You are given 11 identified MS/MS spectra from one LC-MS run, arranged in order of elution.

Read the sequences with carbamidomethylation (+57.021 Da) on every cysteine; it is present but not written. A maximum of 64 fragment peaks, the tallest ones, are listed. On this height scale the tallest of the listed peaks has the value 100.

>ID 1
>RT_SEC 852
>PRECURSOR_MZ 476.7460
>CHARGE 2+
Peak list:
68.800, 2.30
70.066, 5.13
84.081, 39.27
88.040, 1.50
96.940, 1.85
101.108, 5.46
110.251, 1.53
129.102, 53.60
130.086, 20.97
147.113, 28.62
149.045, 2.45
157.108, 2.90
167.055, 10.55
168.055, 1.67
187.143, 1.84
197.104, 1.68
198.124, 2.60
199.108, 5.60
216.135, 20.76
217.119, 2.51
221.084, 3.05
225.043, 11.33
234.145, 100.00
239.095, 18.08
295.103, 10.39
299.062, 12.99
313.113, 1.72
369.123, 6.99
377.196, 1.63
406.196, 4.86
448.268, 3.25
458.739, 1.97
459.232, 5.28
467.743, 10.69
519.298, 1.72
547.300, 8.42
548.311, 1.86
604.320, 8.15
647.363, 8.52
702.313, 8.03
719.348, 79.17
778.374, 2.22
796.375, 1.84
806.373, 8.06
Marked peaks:
ion	m/z
y1 +K	147.113
y2 +S	234.145
y4 +GD	406.196
y8	796.375
b3 +RGY	377.196
b5 +VA	547.300
b6 +G	604.320
b7 +D	719.348
b8 +S	806.373
y1-H2O	129.102
y1-NH3	130.086
y2-H2O	216.135
y2-NH3	217.119
y8-H2O	778.374
b2-NH3	197.104
b4-NH3	459.232
b7-NH3	702.313
prec-H2O^2	467.743
imm(K-NH3)	84.081
imm(D)	88.040
imm(K)	101.108
Possible identities:
  RGYVAGDSK (0.99)
Mods: none
Elemental formula: C40H65N13O14
Monoisotopic mass: 951.4774 Da
Matched intensity: 77%
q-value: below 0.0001

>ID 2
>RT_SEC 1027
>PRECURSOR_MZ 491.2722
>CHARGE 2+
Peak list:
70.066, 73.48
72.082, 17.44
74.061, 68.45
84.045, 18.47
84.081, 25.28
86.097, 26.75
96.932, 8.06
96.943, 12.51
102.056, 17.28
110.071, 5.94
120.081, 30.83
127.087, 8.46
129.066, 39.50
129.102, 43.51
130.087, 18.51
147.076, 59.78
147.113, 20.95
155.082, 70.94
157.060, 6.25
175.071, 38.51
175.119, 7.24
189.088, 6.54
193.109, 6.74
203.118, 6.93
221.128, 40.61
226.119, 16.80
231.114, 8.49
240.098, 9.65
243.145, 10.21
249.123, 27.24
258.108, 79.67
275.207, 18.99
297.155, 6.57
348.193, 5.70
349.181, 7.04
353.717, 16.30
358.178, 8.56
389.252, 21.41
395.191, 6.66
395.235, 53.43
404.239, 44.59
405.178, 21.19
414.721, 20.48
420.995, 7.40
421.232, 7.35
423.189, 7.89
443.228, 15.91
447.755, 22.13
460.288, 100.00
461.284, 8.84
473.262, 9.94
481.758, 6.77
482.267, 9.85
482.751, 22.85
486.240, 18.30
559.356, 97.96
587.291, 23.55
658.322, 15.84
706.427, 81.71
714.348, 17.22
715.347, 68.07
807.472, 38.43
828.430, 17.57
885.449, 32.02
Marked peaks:
ion	m/z
y1 +K	147.113
y2 +K	275.207
y3 +N	389.252
y4 +A	460.288
y5 +V	559.356
y6 +F	706.427
y6^2	353.717
y7 +T	807.472
y7^2	404.239
y8^2 +S	447.755
b2 +SS	175.071
b4 +TF	423.189
y1-H2O	129.102
y1-NH3	130.087
y7-H2O^2	395.235
b2-H2O	157.060
b3-H2O	258.108
b4-H2O	405.178
a2	147.076
a4	395.191
prec-H2O^2	482.267
int ST	189.088
int TF-CO	221.128
int TF-H2O	231.114
int NK	243.145
int TF	249.123
int TFV	348.193
imm(V)	72.082
imm(T)	74.061
imm(K-NH3)	84.081
imm(F)	120.081
Possible identities:
  SSTFVANKK (0.99)
Mods: none
Elemental formula: C43H72N12O14
Monoisotopic mass: 980.5291 Da
Matched intensity: 62%
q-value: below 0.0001

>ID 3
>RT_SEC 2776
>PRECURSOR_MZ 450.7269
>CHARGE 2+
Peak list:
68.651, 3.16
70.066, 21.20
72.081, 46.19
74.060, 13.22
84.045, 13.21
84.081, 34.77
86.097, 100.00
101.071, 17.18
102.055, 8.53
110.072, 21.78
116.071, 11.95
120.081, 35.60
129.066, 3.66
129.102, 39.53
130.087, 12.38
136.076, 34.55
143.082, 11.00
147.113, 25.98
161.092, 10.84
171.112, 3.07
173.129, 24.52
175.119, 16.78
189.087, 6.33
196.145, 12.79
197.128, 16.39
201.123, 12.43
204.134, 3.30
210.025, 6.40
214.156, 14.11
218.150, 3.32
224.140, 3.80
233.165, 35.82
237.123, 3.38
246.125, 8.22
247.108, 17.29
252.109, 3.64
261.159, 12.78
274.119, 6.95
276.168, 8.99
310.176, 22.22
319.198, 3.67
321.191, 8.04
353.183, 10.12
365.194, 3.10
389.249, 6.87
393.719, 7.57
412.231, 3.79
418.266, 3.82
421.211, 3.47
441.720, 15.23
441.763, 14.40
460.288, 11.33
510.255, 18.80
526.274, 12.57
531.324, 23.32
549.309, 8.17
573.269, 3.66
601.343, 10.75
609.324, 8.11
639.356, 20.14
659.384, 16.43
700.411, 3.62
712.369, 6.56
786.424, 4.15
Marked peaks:
ion	m/z
y1 +K	147.113
y2 +A	218.150
y3 +T	319.198
y4 +V	418.266
y5 +M	549.309
y6 +Y	712.369
b2 +ST	189.087
y1-H2O	129.102
y1-NH3	130.087
y2-NH3	201.123
a2	161.092
prec-H2O^2	441.720
imm(V)	72.081
imm(T)	74.060
imm(K-NH3)	84.081
imm(Y)	136.076
Possible identities:
  STYMVTAK (0.99)
Mods: none
Elemental formula: C39H65N9O13S
Monoisotopic mass: 899.4423 Da
Matched intensity: 30%
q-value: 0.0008
Probably co-isolated: LFINHAGK [z=2] - y2 204.134, b2 261.159, y4 412.231, y5 526.274, y6 639.356, y7 786.424

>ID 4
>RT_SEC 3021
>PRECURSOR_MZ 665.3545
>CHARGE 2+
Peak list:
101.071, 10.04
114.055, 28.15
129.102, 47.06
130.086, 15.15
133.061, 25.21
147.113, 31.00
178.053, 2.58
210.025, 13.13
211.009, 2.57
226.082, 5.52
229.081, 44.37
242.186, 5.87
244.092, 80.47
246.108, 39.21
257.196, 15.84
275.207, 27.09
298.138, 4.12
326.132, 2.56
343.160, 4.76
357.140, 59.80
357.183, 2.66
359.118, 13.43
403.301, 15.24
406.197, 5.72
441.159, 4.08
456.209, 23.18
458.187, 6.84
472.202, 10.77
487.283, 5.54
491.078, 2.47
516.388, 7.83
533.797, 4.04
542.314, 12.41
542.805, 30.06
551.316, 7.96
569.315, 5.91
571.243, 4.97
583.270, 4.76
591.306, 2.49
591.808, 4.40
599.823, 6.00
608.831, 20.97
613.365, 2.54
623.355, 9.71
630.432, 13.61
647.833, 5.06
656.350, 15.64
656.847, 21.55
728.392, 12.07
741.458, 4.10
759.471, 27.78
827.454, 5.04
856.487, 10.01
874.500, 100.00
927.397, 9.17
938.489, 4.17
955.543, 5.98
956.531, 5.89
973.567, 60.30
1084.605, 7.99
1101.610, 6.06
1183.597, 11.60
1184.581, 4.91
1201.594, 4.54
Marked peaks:
ion	m/z
y1 +K	147.113
y2 +K	275.207
y3 +K	403.301
y4 +L	516.388
y5 +N	630.432
y6 +E	759.471
y7 +D	874.500
y8 +V	973.567
y8^2	487.283
y9^2 +Q	551.316
y10^2 +D	608.831
b1 +(+42.01)-A	114.055
b2 +D	229.081
b3 +Q	357.140
b4 +V	456.209
b8	927.397
b10 +KK	1183.597
y1-H2O	129.102
y1-NH3	130.086
y2-H2O	257.196
y6-H2O	741.458
y7-H2O	856.487
y8-NH3	956.531
y9-NH3	1084.605
y9-H2O^2	542.314
y9-NH3^2	542.805
y10-H2O^2	599.823
prec-H2O^2	656.350
prec-NH3^2	656.847
int LK	242.186
int DQ	244.092
int DQV	343.160
int DEN	359.118
int DQVD	458.187
int QVDE	472.202
imm(Q)	101.071
Possible identities:
  (+42.01)-ADQVDENLKKK (0.99)
Mods: acetylation on the N-terminus
Elemental formula: C56H96N16O21
Monoisotopic mass: 1328.6936 Da
Matched intensity: 81%
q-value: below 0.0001

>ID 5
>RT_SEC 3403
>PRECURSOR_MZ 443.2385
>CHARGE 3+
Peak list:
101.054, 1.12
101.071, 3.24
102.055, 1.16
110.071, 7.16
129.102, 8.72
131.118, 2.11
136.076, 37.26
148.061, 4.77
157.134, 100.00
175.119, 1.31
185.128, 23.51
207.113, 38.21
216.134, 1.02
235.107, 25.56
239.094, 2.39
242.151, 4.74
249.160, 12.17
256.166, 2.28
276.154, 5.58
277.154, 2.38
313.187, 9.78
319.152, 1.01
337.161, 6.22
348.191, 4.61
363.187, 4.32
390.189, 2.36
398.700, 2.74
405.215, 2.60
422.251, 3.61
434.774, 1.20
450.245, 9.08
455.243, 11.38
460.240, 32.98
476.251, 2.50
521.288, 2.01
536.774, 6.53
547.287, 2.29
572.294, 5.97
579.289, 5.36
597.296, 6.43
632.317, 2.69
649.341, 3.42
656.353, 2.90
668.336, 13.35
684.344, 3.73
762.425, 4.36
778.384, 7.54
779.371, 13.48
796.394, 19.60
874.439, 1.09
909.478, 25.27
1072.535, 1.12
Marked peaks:
ion	m/z
y1 +E	148.061
y2 +K	276.154
y3 +S	363.187
y4 +P	460.240
y5 +H	597.296
y6 +A	668.336
y7 +Q	796.394
y7^2	398.700
y8 +I	909.478
y8^2	455.243
y9 +Y	1072.535
y9^2	536.774
y10^2 +A	572.294
b2 +AI	185.128
b3 +A	256.166
y5-H2O	579.289
y7-H2O	778.384
y7-NH3	779.371
y7-NH3^2	390.189
a2	157.134
int AY-CO	207.113
int SK	216.134
int AY	235.107
int IQ	242.151
int YI-CO	249.160
int YI	277.154
int IQA	313.187
int QAH	337.161
int IAY	348.191
int YIQ	405.215
int IQAH	450.245
int AYIQ	476.251
imm(Q)	101.071
imm(E)	102.055
imm(H)	110.071
imm(Y)	136.076
Possible identities:
  AIAYIQAHPSKE (0.99)
Mods: none
Elemental formula: C60H94N16O18
Monoisotopic mass: 1326.6932 Da
Matched intensity: 91%
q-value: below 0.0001

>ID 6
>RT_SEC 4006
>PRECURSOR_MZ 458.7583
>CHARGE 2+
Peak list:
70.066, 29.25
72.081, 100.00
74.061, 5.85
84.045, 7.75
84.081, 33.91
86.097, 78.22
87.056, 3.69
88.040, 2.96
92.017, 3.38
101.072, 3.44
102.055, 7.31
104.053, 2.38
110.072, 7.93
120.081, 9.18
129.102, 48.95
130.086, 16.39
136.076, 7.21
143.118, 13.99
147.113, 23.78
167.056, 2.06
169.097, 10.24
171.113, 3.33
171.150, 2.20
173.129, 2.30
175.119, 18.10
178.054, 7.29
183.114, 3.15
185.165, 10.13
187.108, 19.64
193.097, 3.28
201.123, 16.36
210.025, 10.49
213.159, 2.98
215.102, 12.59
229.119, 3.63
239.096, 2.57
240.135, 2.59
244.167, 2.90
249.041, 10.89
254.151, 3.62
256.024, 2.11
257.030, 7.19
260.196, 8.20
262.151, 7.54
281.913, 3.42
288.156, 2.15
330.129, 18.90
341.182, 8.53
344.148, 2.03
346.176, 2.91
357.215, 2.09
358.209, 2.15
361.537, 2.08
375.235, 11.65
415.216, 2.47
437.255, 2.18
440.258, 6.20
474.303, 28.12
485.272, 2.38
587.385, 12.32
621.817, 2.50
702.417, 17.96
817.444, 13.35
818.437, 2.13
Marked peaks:
ion	m/z
y1 +R	175.119
y2 +S	262.151
y3 +I	375.235
y4 +V	474.303
y5 +I	587.385
y6 +D	702.417
y7 +D	817.444
b2 +VD	215.102
b3 +D	330.129
y3-NH3	358.209
a2	187.108
int IS-CO	173.129
int IS-H2O	183.114
int IV-CO	185.165
int IS	201.123
int IV	213.159
int DI	229.119
int DDI	344.148
imm(V)	72.081
imm(L/I)	86.097
imm(D)	88.040
Possible identities:
  VDDIVISR (0.99)
Mods: none
Elemental formula: C39H69N11O14
Monoisotopic mass: 915.5025 Da
Matched intensity: 53%
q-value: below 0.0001

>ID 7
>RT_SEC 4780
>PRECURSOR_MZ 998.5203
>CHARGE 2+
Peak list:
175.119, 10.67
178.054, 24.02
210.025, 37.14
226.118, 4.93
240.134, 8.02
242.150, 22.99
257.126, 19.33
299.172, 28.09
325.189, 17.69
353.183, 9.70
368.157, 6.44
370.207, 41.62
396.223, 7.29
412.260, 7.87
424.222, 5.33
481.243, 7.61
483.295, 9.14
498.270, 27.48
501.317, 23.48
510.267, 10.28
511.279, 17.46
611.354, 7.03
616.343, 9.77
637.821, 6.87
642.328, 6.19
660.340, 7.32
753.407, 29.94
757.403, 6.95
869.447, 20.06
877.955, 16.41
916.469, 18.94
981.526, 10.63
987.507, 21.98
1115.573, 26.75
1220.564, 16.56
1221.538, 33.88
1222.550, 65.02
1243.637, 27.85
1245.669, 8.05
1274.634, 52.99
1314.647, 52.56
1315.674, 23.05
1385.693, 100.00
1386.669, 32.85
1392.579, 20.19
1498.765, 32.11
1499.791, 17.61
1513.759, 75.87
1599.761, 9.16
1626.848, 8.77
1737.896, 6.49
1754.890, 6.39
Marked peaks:
ion	m/z
y1 +R	175.119
y4 +NLV	501.317
y5 +D	616.343
y6 +H	753.407
y7 +Y	916.469
y8 +A	987.507
y9 +Q	1115.573
y11 +AQ	1314.647
y12 +A	1385.693
y13 +I	1498.765
y14 +Q	1626.848
y15 +Q	1754.890
y15^2	877.955
b2 +IQ	242.150
b3 +Q	370.207
b4 +Q	498.270
b5 +I	611.354
b11	1243.637
y15-NH3	1737.896
y15-NH3^2	869.447
b3-NH3	353.183
b4-NH3	481.243
int QQ	257.126
Possible identities:
  IQQQIAAQQAYHDNLVR (0.99)
Mods: none
Elemental formula: C86H138N28O27
Monoisotopic mass: 1995.0286 Da
Matched intensity: 49%
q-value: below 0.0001

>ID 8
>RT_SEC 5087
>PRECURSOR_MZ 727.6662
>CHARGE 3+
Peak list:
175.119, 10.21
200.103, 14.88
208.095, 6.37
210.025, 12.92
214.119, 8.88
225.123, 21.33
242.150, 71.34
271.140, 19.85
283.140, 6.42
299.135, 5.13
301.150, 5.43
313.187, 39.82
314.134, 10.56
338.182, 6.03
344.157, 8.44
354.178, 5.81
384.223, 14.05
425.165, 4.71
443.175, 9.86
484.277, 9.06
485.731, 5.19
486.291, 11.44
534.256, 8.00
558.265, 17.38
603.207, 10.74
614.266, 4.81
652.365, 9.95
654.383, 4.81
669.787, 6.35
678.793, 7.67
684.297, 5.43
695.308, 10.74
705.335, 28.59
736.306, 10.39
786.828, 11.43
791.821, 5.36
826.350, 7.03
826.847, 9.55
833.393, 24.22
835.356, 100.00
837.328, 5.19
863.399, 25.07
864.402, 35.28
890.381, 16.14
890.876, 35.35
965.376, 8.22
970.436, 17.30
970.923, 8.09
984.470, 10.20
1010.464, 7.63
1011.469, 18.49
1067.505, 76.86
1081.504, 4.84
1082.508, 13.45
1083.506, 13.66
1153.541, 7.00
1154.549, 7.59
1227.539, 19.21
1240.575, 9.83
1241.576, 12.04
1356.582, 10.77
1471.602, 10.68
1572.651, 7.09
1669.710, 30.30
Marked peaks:
ion	m/z
y1 +R	175.119
y2 +Y	338.182
y4 +GY	558.265
y5 +F	705.335
y6 +Q	833.393
y7^2 +H	485.731
y8 +P	1067.505
y8^2	534.256
y9 +C	1227.539
y9^2	614.266
y10 +E	1356.582
y10^2	678.793
y11 +D	1471.602
y11^2	736.306
y12 +T	1572.651
y12^2	786.828
y13 +P	1669.710
y13^2	835.356
b2 +LQ	242.150
b3 +A	313.187
b4 +A	384.223
y10-H2O^2	669.787
y13-H2O^2	826.350
y13-NH3^2	826.847
y14-H2O^2	890.381
y14-NH3^2	890.876
b2-NH3	225.123
int QA	200.103
int QAA	271.140
int PTD	314.134
int PTDE	443.175
int PTDEC	603.207
Possible identities:
  LQAAQPTDECPHQFGYYR (0.99)
Mods: only the fixed ones
Elemental formula: C96H137N27O30S
Monoisotopic mass: 2179.9745 Da
Matched intensity: 68%
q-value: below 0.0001

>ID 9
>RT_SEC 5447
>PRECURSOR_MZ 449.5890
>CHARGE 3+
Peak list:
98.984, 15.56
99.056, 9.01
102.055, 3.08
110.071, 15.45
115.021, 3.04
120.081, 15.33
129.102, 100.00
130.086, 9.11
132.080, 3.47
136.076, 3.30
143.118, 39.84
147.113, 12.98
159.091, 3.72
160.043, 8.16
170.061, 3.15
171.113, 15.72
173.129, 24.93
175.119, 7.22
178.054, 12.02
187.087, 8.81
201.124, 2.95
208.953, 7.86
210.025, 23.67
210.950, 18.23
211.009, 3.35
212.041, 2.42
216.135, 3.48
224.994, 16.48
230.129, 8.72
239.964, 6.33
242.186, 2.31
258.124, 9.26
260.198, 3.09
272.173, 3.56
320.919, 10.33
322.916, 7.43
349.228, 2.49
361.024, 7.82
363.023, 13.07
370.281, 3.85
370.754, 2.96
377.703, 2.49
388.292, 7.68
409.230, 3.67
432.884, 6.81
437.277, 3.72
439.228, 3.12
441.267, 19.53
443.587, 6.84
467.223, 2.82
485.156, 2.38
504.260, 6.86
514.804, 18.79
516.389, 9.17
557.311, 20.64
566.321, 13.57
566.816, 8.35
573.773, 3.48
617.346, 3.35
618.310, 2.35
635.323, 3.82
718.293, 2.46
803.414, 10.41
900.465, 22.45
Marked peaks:
ion	m/z
y1 +K	147.113
y2 +L	260.198
y3 +K	388.292
y4 +K	516.389
y7^2 +DEL	437.277
y9^2 +EE	566.321
b2 +SK	216.135
b6	718.293
y1-H2O	129.102
y1-NH3	130.086
y2-H2O	242.186
y3-H2O	370.281
y6-H2O^2	370.754
y9-H2O^2	557.311
prec-H2O^3	443.587
imm(E)	102.055
Possible identities:
  SKEEDELKKLK (0.90)
Mods: none
Elemental formula: C58H103N15O21
Monoisotopic mass: 1345.7453 Da
Matched intensity: 31%
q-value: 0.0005

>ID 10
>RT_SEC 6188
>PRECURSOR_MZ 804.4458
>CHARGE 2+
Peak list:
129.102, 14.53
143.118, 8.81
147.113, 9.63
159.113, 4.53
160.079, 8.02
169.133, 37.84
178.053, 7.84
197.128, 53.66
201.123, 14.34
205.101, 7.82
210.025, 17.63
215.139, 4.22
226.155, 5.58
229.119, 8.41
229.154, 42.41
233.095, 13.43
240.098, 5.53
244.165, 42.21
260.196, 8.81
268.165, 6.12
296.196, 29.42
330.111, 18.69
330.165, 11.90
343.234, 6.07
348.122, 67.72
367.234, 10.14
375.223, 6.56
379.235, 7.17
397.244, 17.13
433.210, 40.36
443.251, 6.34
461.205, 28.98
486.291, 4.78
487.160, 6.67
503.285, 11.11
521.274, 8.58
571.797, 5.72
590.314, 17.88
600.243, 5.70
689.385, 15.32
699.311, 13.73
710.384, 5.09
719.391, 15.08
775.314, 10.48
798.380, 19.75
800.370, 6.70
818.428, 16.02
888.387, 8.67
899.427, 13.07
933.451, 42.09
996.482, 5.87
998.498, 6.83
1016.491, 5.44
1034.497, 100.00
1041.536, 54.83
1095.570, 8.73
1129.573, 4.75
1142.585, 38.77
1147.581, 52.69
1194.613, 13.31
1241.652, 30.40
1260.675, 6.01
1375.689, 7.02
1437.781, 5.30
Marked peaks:
ion	m/z
y1 +K	147.113
y2 +P	244.165
y3 +V	343.234
y9	1041.536
y9^2	521.274
y10 +T	1142.585
y10^2	571.797
y11 +V	1241.652
y13 +PV	1437.781
y13^2	719.391
b3 +AVP	268.165
b4 +V	367.234
y1-H2O	129.102
y2-H2O	226.155
y13-H2O^2	710.384
a2	143.118
int VPV	296.196
int PVVT	397.244
int PNCD	487.160
int PNCDI	600.243
int PNCDIV	699.311
Possible identities:
  AVPVVTPNCDIVVPK (0.99)
Mods: only the fixed ones
Elemental formula: C72H122N18O21S
Monoisotopic mass: 1606.8753 Da
Matched intensity: 30%
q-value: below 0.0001

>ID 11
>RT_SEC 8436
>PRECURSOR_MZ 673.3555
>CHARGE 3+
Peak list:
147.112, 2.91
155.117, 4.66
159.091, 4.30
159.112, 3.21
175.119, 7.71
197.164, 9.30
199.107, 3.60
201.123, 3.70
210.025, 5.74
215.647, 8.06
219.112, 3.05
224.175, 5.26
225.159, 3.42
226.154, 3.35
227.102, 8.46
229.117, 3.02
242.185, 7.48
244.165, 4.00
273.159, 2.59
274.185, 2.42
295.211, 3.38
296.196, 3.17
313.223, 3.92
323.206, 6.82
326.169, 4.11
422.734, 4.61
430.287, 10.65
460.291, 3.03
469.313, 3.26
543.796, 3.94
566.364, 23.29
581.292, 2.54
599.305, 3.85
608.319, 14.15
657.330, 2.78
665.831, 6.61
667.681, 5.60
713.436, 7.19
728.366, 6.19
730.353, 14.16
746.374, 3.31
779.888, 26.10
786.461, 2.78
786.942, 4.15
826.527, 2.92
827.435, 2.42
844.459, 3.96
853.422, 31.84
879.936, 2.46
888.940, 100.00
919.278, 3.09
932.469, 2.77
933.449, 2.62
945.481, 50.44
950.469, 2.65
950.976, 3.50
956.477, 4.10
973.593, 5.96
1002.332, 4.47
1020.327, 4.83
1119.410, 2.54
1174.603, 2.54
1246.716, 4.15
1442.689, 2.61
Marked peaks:
ion	m/z
y1 +R	175.119
y2 +V	274.185
y3 +R	430.287
y3^2	215.647
y4^2 +D	273.159
y7 +VAE	844.459
y7^2	422.734
y9^2 +LE	543.796
y10^2 +E	608.319
y11^2 +D	665.831
y12^2 +E	730.353
y13^2 +V	779.888
y14^2 +F	853.422
y15^2 +A	888.940
y16^2 +L	945.481
b2 +KL	242.185
b3 +A	313.223
b4 +F	460.291
b8	932.469
b10 +LE	1174.603
y5-NH3	657.330
y6-NH3	728.366
y7-NH3	827.435
y8-NH3	956.477
y15-H2O^2	879.936
b2-H2O	224.175
b2-NH3	225.159
b3-H2O	295.211
b3-NH3	296.196
prec-NH3^3	667.681
int VE-CO	201.123
int AF	219.112
int VE	229.117
Possible identities:
  KLAFVEDELEVAEDRVR (0.99)
Mods: none
Elemental formula: C88H144N24O30
Monoisotopic mass: 2017.0480 Da
Matched intensity: 70%
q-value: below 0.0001

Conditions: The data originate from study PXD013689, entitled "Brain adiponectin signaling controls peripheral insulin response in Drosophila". Origin (species): Drosophila melanogaster. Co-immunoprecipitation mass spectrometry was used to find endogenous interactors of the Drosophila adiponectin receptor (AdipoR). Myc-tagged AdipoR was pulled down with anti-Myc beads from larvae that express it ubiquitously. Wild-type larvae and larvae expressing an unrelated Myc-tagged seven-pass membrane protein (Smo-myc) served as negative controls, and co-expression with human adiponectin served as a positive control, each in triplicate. Sample details: material: whole larvae lysate; extract: anti-Myc immunoprecipitation. Digestion was done with trypsin. Source instrument: Q Exactive.